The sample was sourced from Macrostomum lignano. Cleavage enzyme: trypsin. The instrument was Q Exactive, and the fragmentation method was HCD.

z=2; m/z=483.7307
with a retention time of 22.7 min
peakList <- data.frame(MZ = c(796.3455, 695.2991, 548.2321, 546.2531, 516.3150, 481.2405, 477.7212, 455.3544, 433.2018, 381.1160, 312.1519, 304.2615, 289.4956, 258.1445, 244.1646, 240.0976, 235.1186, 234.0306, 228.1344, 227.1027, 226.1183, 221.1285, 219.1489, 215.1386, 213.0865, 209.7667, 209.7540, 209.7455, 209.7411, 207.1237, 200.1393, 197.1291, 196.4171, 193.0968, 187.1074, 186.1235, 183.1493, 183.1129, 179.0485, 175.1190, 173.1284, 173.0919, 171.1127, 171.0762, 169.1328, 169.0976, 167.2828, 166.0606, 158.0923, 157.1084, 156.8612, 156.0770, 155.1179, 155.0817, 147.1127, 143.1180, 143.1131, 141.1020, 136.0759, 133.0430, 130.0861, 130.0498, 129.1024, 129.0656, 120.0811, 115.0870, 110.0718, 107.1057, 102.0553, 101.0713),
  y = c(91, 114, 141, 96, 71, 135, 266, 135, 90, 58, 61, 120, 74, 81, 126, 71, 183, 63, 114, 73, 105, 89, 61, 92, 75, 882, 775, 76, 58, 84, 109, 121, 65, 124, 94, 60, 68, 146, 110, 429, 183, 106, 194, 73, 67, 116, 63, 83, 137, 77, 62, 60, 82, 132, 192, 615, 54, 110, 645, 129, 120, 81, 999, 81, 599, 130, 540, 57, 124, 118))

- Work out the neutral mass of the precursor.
  965.447 Da, from (m/z − 1.00728) × 2.

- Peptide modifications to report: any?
  No, none.

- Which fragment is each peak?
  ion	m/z
a(2)	143.1180
Imm-F	120.0811
y(1)	175.1190
b(2)	171.1127
y(4)	548.2321
y(1)-NH3	158.0923
a(3)	244.1646
Imm-E	102.0553
y(5)	695.2991
y(6)	796.3455
y(3)	433.2018
y(1)-H2O	157.1084

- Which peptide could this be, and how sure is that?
  #1 VATFDEER: confident